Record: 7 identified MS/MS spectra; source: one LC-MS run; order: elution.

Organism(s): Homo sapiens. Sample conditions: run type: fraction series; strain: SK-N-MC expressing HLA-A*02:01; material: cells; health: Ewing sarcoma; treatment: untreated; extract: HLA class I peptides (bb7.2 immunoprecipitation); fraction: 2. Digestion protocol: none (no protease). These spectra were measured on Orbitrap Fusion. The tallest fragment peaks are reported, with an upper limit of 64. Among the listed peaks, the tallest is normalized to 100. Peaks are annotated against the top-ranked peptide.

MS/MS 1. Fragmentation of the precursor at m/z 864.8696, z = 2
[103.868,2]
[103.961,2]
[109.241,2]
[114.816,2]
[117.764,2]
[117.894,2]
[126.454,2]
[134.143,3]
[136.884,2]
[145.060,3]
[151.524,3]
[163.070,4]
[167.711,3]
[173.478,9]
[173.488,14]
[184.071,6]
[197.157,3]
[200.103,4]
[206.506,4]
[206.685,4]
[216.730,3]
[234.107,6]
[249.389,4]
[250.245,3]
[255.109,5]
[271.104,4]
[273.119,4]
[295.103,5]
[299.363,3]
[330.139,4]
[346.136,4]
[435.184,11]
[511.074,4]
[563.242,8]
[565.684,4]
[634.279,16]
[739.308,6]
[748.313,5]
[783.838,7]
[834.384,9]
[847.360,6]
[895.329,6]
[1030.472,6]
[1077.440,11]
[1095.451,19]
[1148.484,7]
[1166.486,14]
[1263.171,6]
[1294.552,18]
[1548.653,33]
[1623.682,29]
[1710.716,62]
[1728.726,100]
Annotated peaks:
p	1728.726
b20-H2O	1548.653
b21	1623.682
b14	1095.451
b16	1294.552
y8	634.279
b15	1166.486
b14-H2O	1077.440
y6	435.184
y10	834.384
y7	563.242
b15-H2O	1148.484
b12	895.329
y3	234.107
b3-H2O	184.071
internal-QGGS	330.139
b5	346.136
internal-GGSA	273.119
y2	163.070
b2	145.060
Proposed sequence: SGGGSSGSSSGSSIAQGGSAGS [90%]
Formula: C63H105N23O34 | Calculated monoisotopic mass: 1727.7194 Da | Explained intensity: 61% | Bond coverage: 9 of 21 | Order not shown by the fragments: S1-G2, G3-S5, S6-S12, S13-I14, G17-S19

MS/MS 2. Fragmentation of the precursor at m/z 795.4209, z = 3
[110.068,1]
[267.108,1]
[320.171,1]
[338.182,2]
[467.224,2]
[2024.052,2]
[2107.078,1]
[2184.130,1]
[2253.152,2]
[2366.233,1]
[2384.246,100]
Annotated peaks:
p	2384.246
b3	338.182
b20	2253.152
b4	467.224
b18	2024.052
y19	2184.130
b19-H2O	2107.078
b3-H2O	320.171
Proposed sequence: SIHEPLLFKSGSKENVQETQI [90%]
Formula: C105H170N28O35 | Calculated monoisotopic mass: 2383.2383 Da | Explained intensity: 97% | Bond coverage: 5 of 20 | Order not shown by the fragments: S1-I2, P5-E18, T19-Q20

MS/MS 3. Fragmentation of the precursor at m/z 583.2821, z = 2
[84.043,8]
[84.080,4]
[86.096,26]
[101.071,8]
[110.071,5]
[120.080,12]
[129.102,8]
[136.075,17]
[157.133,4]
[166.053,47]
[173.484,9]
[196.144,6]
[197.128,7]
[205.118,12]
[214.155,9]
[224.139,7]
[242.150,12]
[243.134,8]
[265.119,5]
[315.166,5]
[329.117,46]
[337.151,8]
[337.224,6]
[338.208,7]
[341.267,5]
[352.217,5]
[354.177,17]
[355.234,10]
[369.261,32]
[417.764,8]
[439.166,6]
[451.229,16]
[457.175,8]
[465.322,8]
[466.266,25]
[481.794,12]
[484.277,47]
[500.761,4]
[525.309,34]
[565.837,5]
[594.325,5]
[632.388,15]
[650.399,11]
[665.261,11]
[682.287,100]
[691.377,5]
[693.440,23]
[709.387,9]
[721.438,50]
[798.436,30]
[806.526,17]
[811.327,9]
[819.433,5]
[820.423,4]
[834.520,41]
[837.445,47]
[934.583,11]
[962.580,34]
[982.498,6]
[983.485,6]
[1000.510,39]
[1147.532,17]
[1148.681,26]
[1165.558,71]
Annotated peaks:
y5	682.287
p	1165.558
b4	484.277
b7	837.445
y1	166.053
y2	329.117
b8	1000.510
immonium L/I	86.096
b4-H2O	466.266
immonium Y	136.075
internal-PQQ	354.177
b2	242.150
y5-NH3	665.261
b3	355.234
a2	214.155
y6	811.327
b6	709.387
a1	101.071
y3	457.175
immonium E-H2O	84.043
internal-LE	243.134
b2-H2O	224.139
b3-NH3	338.208
b8-H2O	982.498
b8-NH3	983.485
y3-H2O	439.166
b3-H2O	337.224
b7-H2O	819.433
y2-CH4SO	265.119
b6-H2O	691.377
b7-NH3	820.423
Proposed sequence: QLLEPQQYM[Oxidation] [99%]
Formula: C51H80N12O17S | Calculated monoisotopic mass: 1164.5485 Da | Explained intensity: 56% | Bond coverage: 6 of 8 | Order not shown by the fragments: Q1-L2, P5-Q6
Likely also present: RVLPPSALQSV, charge 2, m/z 583.85; its peaks: y2 205.118, b3 369.261, b6 650.399, b7 721.438, y8 798.436, b8 834.520, b9 962.580

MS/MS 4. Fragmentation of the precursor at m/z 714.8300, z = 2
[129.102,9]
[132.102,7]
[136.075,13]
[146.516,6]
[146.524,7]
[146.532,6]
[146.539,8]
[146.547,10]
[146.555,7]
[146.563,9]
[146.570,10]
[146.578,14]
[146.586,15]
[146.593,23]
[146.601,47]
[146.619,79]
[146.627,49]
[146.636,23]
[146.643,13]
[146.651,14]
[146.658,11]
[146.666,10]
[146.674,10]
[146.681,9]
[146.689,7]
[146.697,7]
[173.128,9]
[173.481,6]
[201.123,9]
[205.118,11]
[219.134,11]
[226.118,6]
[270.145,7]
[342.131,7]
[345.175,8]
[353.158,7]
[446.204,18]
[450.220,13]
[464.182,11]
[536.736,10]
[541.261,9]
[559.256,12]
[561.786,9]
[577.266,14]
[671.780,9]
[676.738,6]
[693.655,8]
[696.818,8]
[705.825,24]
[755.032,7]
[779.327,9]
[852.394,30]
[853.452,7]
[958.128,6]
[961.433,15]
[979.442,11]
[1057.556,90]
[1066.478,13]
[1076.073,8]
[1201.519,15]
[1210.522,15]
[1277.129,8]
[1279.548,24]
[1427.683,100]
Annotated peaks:
y9	852.394
p-H2O++	705.825
b13-H2O	1279.548
b12	1210.522
b9-H2O	961.433
b5	577.266
b10	1066.478
y5	450.220
b5-H2O	559.256
y2	219.134
b4	464.182
b9	979.442
y2-H2O	201.123
b7	779.327
y4-H2O	345.175
y1	132.102
Proposed sequence: SM[Oxidation]QTLSDSLSGSSL [99%]
Formula: C56H97N15O26S | Calculated monoisotopic mass: 1427.6450 Da | Explained intensity: 22% | Bond coverage: 7 of 13 | Order not shown by the fragments: S1-T4, S6-D7, S8-L9, G11-S12

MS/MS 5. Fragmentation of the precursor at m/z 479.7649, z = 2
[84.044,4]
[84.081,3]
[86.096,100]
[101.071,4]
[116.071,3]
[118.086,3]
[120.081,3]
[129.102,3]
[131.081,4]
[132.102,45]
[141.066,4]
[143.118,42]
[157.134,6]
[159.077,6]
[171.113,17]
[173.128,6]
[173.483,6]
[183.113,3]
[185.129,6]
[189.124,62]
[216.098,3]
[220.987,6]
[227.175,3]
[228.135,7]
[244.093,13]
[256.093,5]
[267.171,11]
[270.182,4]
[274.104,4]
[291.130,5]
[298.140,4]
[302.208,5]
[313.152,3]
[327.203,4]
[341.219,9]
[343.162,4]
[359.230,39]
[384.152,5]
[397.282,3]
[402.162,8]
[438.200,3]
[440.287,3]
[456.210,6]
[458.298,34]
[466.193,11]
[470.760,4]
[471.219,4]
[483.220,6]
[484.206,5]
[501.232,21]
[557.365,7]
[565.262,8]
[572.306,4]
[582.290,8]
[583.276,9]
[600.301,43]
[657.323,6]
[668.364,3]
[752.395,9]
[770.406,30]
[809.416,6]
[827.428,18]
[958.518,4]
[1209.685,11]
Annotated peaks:
immonium L/I	86.096
y2	189.124
y1	132.102
b6	600.301
y4	359.230
y5	458.298
b8	770.406
b5	501.232
b9	827.428
y2-H2O	171.113
internal-DQ	244.093
b6-NH3	583.276
y4-H2O	341.219
b8-H2O	752.395
b6-H2O	582.290
b4	402.162
internal-QV	228.135
y6	557.365
b7	657.323
b9-H2O	809.416
b2	159.077
b5-H2O	483.220
b5-NH3	484.206
b3-H2O	256.093
b4-H2O	384.152
y3	302.208
internal-DQV	343.162
a2	131.081
b2-H2O	141.066
immonium Q-NH3	84.044
p-H2O++	470.760
a6	572.306
b3	274.104
immonium Q	101.071
p	958.518
internal-VGL	270.182
internal-QVV	327.203
internal-DQ-CO	216.098
Proposed sequence: GTDQVVGLGL [99%]
Formula: C41H71N11O15 | Calculated monoisotopic mass: 957.5131 Da | Explained intensity: 77% | Bond coverage: 8 of 9 | Order not shown by the fragments: G1-T2

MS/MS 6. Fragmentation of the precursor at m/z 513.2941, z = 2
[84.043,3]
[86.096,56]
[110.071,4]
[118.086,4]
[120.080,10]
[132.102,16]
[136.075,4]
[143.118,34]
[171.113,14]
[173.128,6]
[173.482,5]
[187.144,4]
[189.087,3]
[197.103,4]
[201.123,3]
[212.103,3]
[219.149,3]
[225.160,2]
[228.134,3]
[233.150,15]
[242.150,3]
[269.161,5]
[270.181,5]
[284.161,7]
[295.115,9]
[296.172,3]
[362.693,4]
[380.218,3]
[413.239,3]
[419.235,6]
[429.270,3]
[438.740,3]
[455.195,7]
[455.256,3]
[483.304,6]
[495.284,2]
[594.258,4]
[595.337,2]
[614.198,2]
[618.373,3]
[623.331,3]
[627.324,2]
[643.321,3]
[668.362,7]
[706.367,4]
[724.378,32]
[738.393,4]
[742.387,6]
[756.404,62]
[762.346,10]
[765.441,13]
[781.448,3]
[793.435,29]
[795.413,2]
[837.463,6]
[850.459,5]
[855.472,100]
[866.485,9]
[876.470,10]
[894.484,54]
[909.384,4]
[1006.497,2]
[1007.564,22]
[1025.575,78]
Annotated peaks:
y7	855.472
p	1025.575
y6	756.404
immonium L/I	86.096
b8	894.484
a2	143.118
b7	793.435
y1	132.102
y2	233.150
b2	171.113
a7	765.441
b8-H2O	876.470
immonium F	120.080
a8	866.485
y7-H2O++	419.235
y7-H2O	837.463
b5	483.304
b3	270.181
immonium Y	136.075
y6-H2O	738.393
b8-H2O++	438.740
y3	380.218
Proposed sequence: GLVGRYFTI [99%]
Formula: C49H76N12O12 | Calculated monoisotopic mass: 1024.5706 Da | Explained intensity: 72% | Bond coverage: 6 of 8 | Order not shown by the fragments: G1-L2, G4-R5

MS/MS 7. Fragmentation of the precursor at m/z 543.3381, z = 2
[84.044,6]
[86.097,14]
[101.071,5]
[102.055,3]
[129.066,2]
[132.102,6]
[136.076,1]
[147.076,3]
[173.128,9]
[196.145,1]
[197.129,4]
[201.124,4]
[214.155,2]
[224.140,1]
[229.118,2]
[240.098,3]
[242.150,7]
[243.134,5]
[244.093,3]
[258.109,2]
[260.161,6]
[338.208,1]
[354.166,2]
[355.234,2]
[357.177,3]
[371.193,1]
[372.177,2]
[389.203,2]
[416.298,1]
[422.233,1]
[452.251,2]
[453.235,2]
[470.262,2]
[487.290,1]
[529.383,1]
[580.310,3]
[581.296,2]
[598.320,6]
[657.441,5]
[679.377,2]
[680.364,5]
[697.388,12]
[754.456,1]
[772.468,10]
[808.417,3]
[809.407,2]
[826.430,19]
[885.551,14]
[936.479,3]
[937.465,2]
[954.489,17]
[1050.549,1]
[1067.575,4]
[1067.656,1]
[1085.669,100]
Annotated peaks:
p	1085.669
immonium L/I	86.097
y7	885.551
y6	772.468
a2	173.128
y1	132.102
immonium Q-NH3	84.044
y5	657.441
immonium Q	101.071
b2	201.124
internal-LDQ	357.177
internal-LLDQ	470.262
y4	529.383
y6-H2O	754.456
y3	416.298
Proposed sequence: SLLDQLRKL [99%]
Formula: C48H88N14O14 | Calculated monoisotopic mass: 1084.6604 Da | Explained intensity: 56% | Bond coverage: 6 of 8 | Order not shown by the fragments: S1-L2, R7-K8